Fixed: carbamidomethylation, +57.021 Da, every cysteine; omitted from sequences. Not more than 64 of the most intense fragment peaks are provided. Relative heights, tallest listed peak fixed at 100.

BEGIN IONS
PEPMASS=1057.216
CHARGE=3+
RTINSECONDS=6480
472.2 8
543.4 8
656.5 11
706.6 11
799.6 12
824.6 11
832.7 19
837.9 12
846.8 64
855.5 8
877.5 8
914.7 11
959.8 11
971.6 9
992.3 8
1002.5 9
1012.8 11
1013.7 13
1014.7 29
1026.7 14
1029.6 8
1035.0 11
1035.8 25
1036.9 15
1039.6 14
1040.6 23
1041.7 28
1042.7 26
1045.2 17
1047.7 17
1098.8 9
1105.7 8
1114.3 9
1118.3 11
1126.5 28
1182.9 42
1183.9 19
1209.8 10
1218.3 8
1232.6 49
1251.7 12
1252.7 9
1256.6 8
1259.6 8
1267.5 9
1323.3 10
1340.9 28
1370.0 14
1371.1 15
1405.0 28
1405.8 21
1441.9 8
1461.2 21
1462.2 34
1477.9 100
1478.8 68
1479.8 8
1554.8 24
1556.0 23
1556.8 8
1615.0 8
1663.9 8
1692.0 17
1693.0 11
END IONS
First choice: MRALAIGGTAVGTGIN[Deamidated]AHPEFGELVSEEITK (tentative); or MRALAIGGTAVGTGINAHPEFGELVSEEITK at M+1 (tentative)
The extra dalton could be deamidation or an isotope peak.
Marked peaks (top candidate):
mz,ion
706.6,y6
1047.7,y9
1251.7,y11
1477.9,y13
1615.0,y14
1441.9,y29²⁺
543.4,b5
656.5,b6
1041.7,b11
1098.8,b12
1256.6,b14
1370.0,b15
846.8,b18²⁺
1232.6,b25²⁺
1462.2,b29²⁺
1029.6,y9-H2O
1105.7,y21-H2O²⁺
914.7,a10
1013.7,a11 or y30³⁺
1182.9,b24²⁺ or b13-NH3
1340.9,b27²⁺ or y27-H2O²⁺
1252.7,y11 M+1
1478.8,y13 M+1

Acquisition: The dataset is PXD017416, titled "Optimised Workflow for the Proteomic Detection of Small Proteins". The specimen is from Bacillus subtilis subsp. subtilis str. 168. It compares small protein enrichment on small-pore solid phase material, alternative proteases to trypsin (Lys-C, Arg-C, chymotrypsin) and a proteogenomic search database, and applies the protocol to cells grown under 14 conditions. Cleaved with trypsin. Fragmentation method: CID. Fragment masses are of low resolution, good to about 0.5 m/z.